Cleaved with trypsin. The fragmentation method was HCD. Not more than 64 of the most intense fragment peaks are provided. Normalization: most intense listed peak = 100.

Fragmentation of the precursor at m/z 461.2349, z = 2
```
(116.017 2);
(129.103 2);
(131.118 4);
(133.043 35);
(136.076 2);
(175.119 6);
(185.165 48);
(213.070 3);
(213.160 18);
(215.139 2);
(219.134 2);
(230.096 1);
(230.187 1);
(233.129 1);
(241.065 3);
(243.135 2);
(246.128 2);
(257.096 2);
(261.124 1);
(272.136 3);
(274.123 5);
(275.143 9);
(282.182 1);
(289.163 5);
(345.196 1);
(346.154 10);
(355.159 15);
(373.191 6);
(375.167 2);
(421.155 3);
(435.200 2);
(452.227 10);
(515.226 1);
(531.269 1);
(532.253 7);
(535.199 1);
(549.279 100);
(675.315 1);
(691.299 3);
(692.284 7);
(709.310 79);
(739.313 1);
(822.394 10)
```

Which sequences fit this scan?
1. VLC[Carbamidomethyl]PYNR (very high, 99%)

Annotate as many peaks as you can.
y1 175.119, y2 289.163, y3 452.227, y4 549.279, y4++ 275.143, y5 709.310, y5++ 355.159, y6 822.394, b2 213.160, b3 373.191, y2-NH3 272.136, y3-NH3 435.200, y4-H2O 531.269, y4-NH3 532.253, y5-NH3 692.284, a2 185.165, a3 345.196, int(PY-CO) 233.129, int(LC[Carbamidomethyl]-CO) 246.128, int(PY) 261.124, int(LC[Carbamidomethyl]) 274.123, int(PYN) 375.167, int(C[Carbamidomethyl]PY) 421.155, int(C[Carbamidomethyl]PYN) 535.199, immonium C(cam) 133.043, immonium Y 136.076

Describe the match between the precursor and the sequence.
Calculation gives m/z 461.2342, hence an error of +1.5 ppm.

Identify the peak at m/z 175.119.
That peak, m/z 175.119, is y1: the last residue (R), charge 1+.

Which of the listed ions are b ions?
b2 and b3.

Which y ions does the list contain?
y1, y2, y3, y4, y5 and y6.